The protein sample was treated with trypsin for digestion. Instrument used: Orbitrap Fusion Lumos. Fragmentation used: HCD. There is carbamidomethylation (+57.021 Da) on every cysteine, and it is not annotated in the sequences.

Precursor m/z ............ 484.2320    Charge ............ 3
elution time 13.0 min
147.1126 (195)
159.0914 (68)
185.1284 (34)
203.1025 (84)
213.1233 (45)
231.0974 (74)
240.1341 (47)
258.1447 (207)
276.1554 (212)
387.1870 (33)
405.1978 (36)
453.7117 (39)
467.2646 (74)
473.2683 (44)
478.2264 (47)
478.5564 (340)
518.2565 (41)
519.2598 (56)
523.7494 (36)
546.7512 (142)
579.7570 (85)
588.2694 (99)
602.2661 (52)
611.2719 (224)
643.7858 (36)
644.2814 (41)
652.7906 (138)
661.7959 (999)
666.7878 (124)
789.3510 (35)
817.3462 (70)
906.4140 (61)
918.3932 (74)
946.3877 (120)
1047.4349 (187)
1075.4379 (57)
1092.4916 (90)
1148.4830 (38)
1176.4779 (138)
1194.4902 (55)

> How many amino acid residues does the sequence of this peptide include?
11 residues long.

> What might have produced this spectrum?
KTEWSREEEEK
Assignment confidence: 99%

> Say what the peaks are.
147.11 y1, 159.09 Imm-W, 203.10 y3++, 213.12 b2-NH3, 231.10 int. TE, 258.14 y2-H2O, 276.16 y2, 387.19 y3-H2O, 405.20 y3, 453.71 y7++, 478.23 precursor-H2O+++, 478.56 precursor-NH3+++, 523.75 b8++, 546.75 y8++, 579.76 b9-NH3++, 588.27 b9++, 602.27 y9-H2O++, 611.27 y9++, 643.79 b10-H2O++, 644.28 b10-NH3++, 652.79 b10++, 661.80 y10++, 906.41 y7, 1092.49 y8

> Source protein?
Cell division cycle 5-like protein (CDC5L, Q99459, Homo sapiens), residues 60 to 70; it is shared, with other genes numbering 6.

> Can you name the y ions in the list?
y1, y2, y3, y7, y8, y9 and y10.

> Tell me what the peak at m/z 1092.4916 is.
The peak at m/z 1092.4916 is the ion y8, which here means the last 8 residues (WSREEEEK), charge 1+.